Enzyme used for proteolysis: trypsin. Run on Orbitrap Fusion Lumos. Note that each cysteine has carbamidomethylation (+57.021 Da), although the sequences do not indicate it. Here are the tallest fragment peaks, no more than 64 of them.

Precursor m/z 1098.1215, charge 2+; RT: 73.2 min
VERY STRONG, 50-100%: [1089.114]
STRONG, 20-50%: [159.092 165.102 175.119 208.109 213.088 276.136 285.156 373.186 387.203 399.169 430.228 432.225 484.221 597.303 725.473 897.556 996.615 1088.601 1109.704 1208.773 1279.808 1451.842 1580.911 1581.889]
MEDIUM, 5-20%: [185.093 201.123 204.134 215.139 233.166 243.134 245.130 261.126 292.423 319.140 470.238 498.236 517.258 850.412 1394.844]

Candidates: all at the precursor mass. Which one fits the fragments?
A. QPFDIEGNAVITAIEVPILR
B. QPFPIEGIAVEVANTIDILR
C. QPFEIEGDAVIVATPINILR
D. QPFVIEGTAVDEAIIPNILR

C

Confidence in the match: fairly confident
Peak identities: 175.119 y1 | 725.473 y6 | 897.556 y8 | 996.615 y9 | 1109.704 y10 | 1208.773 y11 | 1279.808 y12 | 1394.844 y13 | 1451.842 y14 | 1580.911 y15 | 373.186 b3 | 208.109 b2-H2O | 484.221 b4-H2O | 597.303 b5-H2O | 1089.114 prec-H2O++ | 215.139 EI-CO internal | 243.134 EI internal | 245.130 PF internal